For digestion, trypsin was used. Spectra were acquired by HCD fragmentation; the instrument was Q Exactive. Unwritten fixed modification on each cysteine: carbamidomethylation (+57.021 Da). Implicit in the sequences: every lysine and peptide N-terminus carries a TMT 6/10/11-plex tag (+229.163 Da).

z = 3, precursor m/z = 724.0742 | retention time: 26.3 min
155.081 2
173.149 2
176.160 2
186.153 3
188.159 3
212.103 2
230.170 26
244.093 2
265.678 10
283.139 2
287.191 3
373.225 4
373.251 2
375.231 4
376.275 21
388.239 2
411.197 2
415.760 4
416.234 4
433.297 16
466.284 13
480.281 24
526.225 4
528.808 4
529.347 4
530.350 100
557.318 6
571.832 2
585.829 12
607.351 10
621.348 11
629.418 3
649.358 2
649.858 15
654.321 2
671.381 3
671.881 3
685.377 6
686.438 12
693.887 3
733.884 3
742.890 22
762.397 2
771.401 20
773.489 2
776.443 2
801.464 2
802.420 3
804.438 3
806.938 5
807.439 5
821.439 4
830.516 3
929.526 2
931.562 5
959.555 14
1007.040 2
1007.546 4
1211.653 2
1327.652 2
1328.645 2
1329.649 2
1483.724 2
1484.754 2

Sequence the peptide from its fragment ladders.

The 3+ precursor ion, m/z 724.0742, has neutral mass 2169.201 Da.

Reading the y ions from the C-terminus, with water plus a proton (19.018) as the start:
y1 376.275: +357.257 = K(+229.16)
y2 433.297: +57.022 = G
y3 530.350: +97.053 = P
y4 629.418: +99.068 = V
y5 686.438: +57.020 = G
y6 801.464: +115.026 = D
y(n) 929.526: +128.062 = tentatively Q, or A + G, order unknown
y(n) 1211.653: +282.127 = residues left unassigned
How far from the last y ion to MH+? 958.56 = residues left unassigned

b series, reading in from the N-terminus, initial value a proton (1.007):
b1 287.191: +286.184 = G with the terminal +229.16
b2 416.234: +129.043 = E
b3 773.489: +357.255 = K(+229.16)
b4 830.516: +57.027 = G
b5 959.555: +129.039 = E

What the steps support is GEKGE{282.127}{128.062}DGVPGK; they leave the rest open.

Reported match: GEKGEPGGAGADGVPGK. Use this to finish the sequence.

282.127 Da is PGGA, whose residues add up to 282.133.
128.062 Da is GA, whose residues add up to 128.059.
The peptide's calculated mass is 2169.200 Da.

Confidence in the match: firm, 99%
Peaks accounted for: [(530.350, "y3"), (230.170, "cleaved tag"), (480.281, "b5^2"), (742.890, "b12^2"), (376.275, "y1"), (771.401, "b13^2"), (433.297, "y2"), (649.858, "b10^2"), (959.555, "b5"), (686.438, "y5"), (585.829, "b8^2"), (621.348, "b9^2"), (265.678, "y3^2"), (557.318, "b7^2"), (685.377, "b11^2"), (931.562, "a5"), (416.234, "b2"), (528.808, "b6^2"), (415.760, "b4^2"), (287.191, "b1"), (830.516, "b4"), (629.418, "y4"), (733.884, "b12-18^2"), (212.103, "int PGG"), (929.526, "y8"), (801.464, "y6"), (773.489, "b3"), (155.081, "int PG"), (1211.653, "y12"), (762.397, "b13-18^2"), (388.239, "a2"), (283.139, "int PGGA"), (244.093, "int GAD"), (411.197, "int PGGAGA")]